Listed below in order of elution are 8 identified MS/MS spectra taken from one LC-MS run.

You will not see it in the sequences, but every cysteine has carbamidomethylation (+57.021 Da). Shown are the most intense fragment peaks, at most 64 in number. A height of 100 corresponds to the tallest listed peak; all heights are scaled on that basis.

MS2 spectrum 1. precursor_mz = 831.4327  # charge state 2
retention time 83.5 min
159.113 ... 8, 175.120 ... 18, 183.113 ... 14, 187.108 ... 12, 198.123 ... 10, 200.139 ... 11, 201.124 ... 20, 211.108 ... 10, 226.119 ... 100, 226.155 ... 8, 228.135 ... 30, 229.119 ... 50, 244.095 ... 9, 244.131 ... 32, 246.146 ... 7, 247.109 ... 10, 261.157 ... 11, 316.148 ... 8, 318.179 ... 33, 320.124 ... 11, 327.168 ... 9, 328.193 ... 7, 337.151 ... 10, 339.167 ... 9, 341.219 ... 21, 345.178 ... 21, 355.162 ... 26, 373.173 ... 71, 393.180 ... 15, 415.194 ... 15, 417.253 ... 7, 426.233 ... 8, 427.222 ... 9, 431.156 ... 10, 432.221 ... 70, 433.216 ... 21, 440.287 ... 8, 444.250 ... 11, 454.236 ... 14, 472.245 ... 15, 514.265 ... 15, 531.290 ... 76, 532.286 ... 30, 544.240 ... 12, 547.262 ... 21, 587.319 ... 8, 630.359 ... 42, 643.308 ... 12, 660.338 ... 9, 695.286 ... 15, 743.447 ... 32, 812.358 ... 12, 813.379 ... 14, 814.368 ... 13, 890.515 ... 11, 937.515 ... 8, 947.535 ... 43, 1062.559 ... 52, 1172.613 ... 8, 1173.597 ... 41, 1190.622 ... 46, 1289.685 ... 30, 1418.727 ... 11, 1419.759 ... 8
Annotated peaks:
y2	261.157
y3	318.179
y4	432.221
y5	531.290
y6	630.359
y7	743.447
y8	890.515
y9	947.535
y10	1062.559
y11	1190.622
y12	1289.685
y13	1418.727
b3	244.131
b4	373.173
b5	472.245
y4-NH3	415.194
y5-NH3	514.265
y11-H2O	1172.613
y11-NH3	1173.597
b3-H2O	226.119
b4-H2O	355.162
b5-H2O	454.236
a4	345.178
a5	444.250
internal-SV-CO	159.113
internal-SV	187.108
internal-VQ-CO	200.139
internal-VE-CO	201.124
internal-VE-H2O	211.108
internal-VQ	228.135
internal-VE	229.119
internal-QD	244.095
internal-DGF	320.124
internal-GFLV	417.253
Best candidate: GSVEVQDGFLVVNGNK (99%)
Calculated mass: 1660.8420 Da; Cleavages seen: 12 of 15; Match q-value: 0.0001; Neutral mass: 1660.851 Da; Order taken from the database: G1-V3, N15-K16

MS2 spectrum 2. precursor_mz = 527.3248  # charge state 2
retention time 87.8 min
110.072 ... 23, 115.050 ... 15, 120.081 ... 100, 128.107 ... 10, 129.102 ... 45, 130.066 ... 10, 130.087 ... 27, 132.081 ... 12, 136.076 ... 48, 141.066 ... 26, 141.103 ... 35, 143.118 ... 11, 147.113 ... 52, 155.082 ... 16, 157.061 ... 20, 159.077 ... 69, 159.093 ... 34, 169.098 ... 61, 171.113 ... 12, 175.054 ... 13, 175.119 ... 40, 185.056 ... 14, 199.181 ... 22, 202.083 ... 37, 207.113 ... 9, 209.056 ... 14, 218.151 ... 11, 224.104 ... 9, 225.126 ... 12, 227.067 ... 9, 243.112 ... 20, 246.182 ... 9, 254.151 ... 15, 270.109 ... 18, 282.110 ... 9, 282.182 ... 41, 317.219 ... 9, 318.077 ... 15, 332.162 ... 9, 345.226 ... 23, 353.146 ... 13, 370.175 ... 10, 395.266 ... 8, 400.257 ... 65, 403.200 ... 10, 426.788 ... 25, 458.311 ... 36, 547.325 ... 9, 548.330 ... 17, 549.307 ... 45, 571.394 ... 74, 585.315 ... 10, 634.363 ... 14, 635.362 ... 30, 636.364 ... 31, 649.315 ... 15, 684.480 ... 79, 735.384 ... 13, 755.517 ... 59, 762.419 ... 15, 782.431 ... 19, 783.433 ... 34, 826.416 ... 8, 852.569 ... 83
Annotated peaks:
y1	175.119
y3	345.226
y4	458.311
y5	571.394
y6	684.480
y7	755.517
y8	852.569
y8²⁺	426.788
b2	202.083
b4	370.175
b2-NH3	185.056
b3-NH3	282.110
b4-NH3	353.146
internal-PAI	282.182
internal-PAII	395.266
Best candidate: SNPAIILGLR (99%)
Calculated mass: 1052.6342 Da; Cleavages seen: 7 of 9; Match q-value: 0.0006; Neutral mass: 1052.635 Da; Order taken from the database: S1-N2, G8-L9

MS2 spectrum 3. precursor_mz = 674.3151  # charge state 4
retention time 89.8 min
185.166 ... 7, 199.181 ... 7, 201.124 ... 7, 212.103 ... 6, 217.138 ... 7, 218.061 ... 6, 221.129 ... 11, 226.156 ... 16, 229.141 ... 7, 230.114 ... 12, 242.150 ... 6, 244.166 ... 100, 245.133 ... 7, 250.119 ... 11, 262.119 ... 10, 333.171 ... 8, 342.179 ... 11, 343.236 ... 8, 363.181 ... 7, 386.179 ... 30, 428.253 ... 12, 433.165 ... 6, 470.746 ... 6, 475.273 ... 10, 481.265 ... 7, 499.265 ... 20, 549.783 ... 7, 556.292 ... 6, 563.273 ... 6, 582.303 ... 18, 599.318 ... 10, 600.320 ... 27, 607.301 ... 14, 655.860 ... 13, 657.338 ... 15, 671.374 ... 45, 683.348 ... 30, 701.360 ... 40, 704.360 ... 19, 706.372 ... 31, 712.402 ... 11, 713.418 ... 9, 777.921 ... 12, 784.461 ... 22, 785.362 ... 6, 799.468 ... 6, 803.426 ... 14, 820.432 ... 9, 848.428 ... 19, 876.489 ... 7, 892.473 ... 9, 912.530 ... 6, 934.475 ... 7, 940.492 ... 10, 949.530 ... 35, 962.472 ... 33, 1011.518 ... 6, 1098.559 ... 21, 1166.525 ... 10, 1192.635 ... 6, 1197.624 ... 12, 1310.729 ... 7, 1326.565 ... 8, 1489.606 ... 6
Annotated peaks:
y2	244.166
y3	343.236
y8	949.530
y8²⁺	475.273
y10	1192.635
y13²⁺	785.362
b3	386.179
b4	499.265
b6	701.360
b7	848.428
b8	962.472
b9²⁺	563.273
y2-H2O	226.156
b5-H2O	582.303
b6-H2O	683.348
b6-H2O²⁺	342.179
a7	820.432
a8	934.475
internal-ML-CO	217.138
internal-CG	218.061
internal-ML	245.133
internal-FN	262.119
internal-PQH	363.181
internal-PQHML	607.301
internal-PQHMLV	706.372
Best candidate: RNDLTTFNYCGCGWPQHMLVPK (99%)
Calculated mass: 2693.2301 Da; Cleavages seen: 10 of 21; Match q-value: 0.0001; Neutral mass: 2693.231 Da; Order taken from the database: R1-D3, C10-C12, G13-W14, P15-L19, P21-K22
Likely also present: KAVETAAIQTQMLLVSAHVGVNASEK/4 at m/z 674.62, with b4 428.253, b7 671.374, y7 704.360, b8 784.461, y8 803.426, y9 940.492, y11 1098.559, y12 1197.624

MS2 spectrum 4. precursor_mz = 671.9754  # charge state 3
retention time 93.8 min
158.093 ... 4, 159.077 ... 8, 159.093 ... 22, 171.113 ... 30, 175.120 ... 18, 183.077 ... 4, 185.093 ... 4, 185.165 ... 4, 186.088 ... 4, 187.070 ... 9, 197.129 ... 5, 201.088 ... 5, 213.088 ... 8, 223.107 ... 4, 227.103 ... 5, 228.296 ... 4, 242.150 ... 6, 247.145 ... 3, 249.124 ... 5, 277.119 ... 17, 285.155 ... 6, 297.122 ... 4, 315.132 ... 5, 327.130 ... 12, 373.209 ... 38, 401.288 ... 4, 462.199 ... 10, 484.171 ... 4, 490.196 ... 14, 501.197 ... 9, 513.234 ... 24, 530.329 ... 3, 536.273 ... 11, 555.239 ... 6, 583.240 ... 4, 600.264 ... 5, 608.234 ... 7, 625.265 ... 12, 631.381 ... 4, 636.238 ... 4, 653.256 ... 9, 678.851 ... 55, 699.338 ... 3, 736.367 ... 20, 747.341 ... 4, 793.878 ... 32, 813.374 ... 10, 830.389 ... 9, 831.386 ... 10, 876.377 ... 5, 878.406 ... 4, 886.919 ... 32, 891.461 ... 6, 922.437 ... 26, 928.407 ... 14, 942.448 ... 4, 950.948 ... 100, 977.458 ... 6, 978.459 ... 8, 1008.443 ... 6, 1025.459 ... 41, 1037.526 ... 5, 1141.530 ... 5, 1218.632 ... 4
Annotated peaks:
y3	373.209
y4	536.273
y5	699.338
y6	813.374
y7	928.407
y8	1025.459
y8²⁺	513.234
b2	187.070
b5	501.197
b6	600.264
b7	747.341
b8	876.377
y8-NH3	1008.443
b5-NH3	484.171
b6-NH3	583.240
a2	159.077
internal-NAV	285.155
internal-ENA-H2O	297.122
internal-ENA	315.132
internal-PDN	327.130
internal-PDNY	490.196
internal-PDNYY	653.256
Best candidate: GEENAVFEIPDNYYPEK (99%)
Calculated mass: 2012.9004 Da; Cleavages seen: 11 of 16; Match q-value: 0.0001; Neutral mass: 2012.904 Da; Order taken from the database: G1-E2, E3-A5, P15-K17
Likely also present: IGAWDDYRENYTELLR/3 at m/z 671.99, with b2 171.113, y1 175.120, b3 242.150, y3 401.288, y4 530.329, y5 631.381, y8 1037.526

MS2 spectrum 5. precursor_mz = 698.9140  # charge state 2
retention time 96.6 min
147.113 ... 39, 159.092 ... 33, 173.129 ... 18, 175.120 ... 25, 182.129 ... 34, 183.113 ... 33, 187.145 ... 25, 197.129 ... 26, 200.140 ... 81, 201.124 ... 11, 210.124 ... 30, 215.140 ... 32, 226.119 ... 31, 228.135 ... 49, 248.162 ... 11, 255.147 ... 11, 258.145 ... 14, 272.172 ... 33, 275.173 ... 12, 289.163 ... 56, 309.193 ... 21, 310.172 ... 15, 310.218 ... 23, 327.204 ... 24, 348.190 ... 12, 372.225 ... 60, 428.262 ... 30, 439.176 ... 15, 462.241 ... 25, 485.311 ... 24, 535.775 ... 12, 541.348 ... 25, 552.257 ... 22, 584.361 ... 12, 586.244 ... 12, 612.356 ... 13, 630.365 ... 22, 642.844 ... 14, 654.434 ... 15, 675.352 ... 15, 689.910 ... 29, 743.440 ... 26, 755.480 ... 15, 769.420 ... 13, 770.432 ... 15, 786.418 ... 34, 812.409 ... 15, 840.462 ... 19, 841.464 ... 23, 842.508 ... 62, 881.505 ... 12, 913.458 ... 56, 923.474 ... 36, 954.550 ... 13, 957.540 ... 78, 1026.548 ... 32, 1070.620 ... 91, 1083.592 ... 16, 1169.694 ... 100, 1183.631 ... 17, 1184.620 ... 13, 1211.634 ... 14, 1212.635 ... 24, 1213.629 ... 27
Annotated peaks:
y1	175.120
y2	272.172
y4	428.262
y5	541.348
y6	654.434
y7	755.480
y8	842.508
y9	957.540
y10	1070.620
y11	1169.694
b2	228.135
b3	327.204
y2-NH3	255.147
b2-H2O	210.124
b3-H2O	309.193
a2	200.140
prec-H2O²⁺	689.910
internal-TL-CO	187.145
internal-VP	197.129
internal-TL	215.140
Best candidate: QVVLDSTLLGVPR (99%)
Calculated mass: 1395.8086 Da; Cleavages seen: 10 of 12; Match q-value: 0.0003; Neutral mass: 1395.813 Da; Order taken from the database: Q1-V2, G10-V11

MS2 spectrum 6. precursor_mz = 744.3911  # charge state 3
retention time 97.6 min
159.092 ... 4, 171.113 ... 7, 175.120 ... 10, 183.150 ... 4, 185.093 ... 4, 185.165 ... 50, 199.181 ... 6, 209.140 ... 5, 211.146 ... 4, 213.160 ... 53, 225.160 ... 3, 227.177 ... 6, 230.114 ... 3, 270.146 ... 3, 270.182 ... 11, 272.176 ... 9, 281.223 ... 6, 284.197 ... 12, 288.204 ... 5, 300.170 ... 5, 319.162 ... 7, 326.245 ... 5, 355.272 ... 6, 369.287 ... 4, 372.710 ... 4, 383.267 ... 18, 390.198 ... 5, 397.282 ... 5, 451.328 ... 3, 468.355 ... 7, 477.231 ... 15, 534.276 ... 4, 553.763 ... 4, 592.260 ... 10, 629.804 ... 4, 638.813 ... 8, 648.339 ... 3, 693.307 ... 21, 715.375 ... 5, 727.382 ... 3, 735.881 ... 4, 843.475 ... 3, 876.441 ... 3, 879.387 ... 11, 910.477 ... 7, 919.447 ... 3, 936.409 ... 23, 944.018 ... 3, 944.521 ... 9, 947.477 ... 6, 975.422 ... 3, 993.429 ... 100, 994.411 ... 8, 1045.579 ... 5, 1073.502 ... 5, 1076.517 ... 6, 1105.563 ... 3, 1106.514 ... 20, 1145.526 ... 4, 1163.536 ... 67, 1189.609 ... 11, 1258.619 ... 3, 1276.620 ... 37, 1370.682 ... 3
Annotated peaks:
y1	175.120
y4	534.276
y6²⁺	372.710
y7	843.475
y8	944.521
y9	1045.579
y16²⁺	944.018
b7	715.375
b10	1073.502
y6-NH3	727.382
b13-H2O	1370.682
Best candidate: GDATTLRPTCITTVPLIMDR (90%)
Calculated mass: 2230.1450 Da; Cleavages seen: 9 of 19; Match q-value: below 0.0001; Neutral mass: 2230.151 Da; Order taken from the database: G1-T4, T5-R7, P8-C10, P15-L16, I17-D19
Likely also present: VLLGLGGWTDSAGDK/2 at m/z 744.89, with b2 213.160, y3 319.162, b3 326.245, b4 383.267, y4 390.198, y5 477.231, y6 592.260, y7 693.307, y8 879.387, y9 936.409, y10 993.429, y11 1106.514, y12 1163.536, y13 1276.620

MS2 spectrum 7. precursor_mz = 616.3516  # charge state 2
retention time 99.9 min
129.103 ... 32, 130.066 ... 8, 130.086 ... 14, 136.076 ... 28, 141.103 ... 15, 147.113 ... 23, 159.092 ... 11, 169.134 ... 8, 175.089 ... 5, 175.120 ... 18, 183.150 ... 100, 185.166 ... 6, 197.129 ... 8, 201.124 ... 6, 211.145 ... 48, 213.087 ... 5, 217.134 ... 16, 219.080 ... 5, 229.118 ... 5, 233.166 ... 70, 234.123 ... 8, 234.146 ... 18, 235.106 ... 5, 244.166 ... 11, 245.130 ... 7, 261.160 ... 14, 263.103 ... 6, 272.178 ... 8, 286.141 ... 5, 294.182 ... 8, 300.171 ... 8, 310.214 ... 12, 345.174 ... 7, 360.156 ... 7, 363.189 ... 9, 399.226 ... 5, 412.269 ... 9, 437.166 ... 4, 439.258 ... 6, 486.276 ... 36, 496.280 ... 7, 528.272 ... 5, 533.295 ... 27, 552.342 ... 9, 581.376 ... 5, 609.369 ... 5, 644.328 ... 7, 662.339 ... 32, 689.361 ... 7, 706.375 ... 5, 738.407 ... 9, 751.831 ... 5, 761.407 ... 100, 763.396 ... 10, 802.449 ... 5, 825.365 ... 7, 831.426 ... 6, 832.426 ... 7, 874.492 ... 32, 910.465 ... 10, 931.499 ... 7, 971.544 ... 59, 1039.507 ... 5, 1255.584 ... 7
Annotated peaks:
y1	147.113
y2	234.146
y3	363.189
y5	533.295
y6	662.339
y7	761.407
y8	874.492
y9	971.544
y9²⁺	486.276
b2	261.160
y1-H2O	129.103
y1-NH3	130.086
y3-H2O	345.174
y6-H2O	644.328
a2	233.166
internal-LP-CO	183.150
internal-VE-CO	201.124
internal-LP	211.145
internal-VE	229.118
internal-VEG	286.141
internal-PIV	310.214
internal-IVEG	399.226
internal-PIVE	439.258
internal-PIVEG	496.280
Best candidate: FLPIVEGLESK (99%)
Calculated mass: 1230.6860 Da; Cleavages seen: 8 of 10; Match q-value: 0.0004; Neutral mass: 1230.689 Da; Order taken from the database: F1-L2, G7-L8

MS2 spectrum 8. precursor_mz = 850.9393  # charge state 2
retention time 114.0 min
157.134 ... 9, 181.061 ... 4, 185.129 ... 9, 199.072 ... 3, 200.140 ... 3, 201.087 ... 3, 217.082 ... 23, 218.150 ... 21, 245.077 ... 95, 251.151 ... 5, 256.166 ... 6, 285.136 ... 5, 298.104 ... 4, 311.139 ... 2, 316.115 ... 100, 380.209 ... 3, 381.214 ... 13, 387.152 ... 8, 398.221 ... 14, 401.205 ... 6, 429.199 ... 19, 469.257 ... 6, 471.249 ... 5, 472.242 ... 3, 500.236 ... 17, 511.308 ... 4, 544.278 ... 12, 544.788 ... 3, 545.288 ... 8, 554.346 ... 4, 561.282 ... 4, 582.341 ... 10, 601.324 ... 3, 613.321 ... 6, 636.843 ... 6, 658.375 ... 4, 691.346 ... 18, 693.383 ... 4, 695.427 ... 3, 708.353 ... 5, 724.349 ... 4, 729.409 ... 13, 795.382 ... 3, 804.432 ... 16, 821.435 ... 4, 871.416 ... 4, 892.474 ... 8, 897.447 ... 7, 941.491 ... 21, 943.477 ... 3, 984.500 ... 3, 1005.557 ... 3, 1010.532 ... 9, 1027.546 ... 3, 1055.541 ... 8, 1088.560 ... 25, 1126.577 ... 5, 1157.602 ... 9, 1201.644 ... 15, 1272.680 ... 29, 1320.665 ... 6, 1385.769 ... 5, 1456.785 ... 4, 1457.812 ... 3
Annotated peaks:
y2	218.150
y3	381.214
y4	544.278
y5	691.346
y6	804.432
y7	941.491
y7²⁺	471.249
y8	1088.560
y8²⁺	544.788
y9	1201.644
y9²⁺	601.324
y10	1272.680
y10²⁺	636.843
y11	1385.769
y11²⁺	693.383
b2	245.077
b3	316.115
b4	429.199
b5	500.236
b6	613.321
b8	897.447
b9	1010.532
b10	1157.602
b11	1320.665
y2-H2O	200.140
b3-H2O	298.104
a2	217.082
a4	401.205
a5	472.242
internal-AI-CO	157.134
internal-AI	185.129
internal-EA	201.087
internal-HL	251.151
internal-AIA	256.166
internal-FH	285.136
internal-FY	311.139
internal-LFH	398.221
internal-ALFH	469.257
internal-LFHL	511.308
internal-FHLF	545.288
internal-HLFY	561.282
Best candidate: DEAIALFHLFYYAK (99%)
Calculated mass: 1699.8610 Da; Cleavages seen: 11 of 13; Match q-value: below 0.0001; Neutral mass: 1699.864 Da; Order taken from the database: D1-E2, A13-K14

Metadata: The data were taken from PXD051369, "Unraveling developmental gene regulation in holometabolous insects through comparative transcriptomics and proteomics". The biological source of the sample is Bombyx mori. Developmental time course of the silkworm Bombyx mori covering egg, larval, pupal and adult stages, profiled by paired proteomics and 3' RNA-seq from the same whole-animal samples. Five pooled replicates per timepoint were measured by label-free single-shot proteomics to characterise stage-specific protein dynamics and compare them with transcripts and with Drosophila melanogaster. Experimental condition: material: whole animal; time: pupa, day 3 post-pupation; stage: pupa. Proteolysis was carried out with trypsin. Note that the data were acquired on Orbitrap Exploris 480 with HCD fragmentation.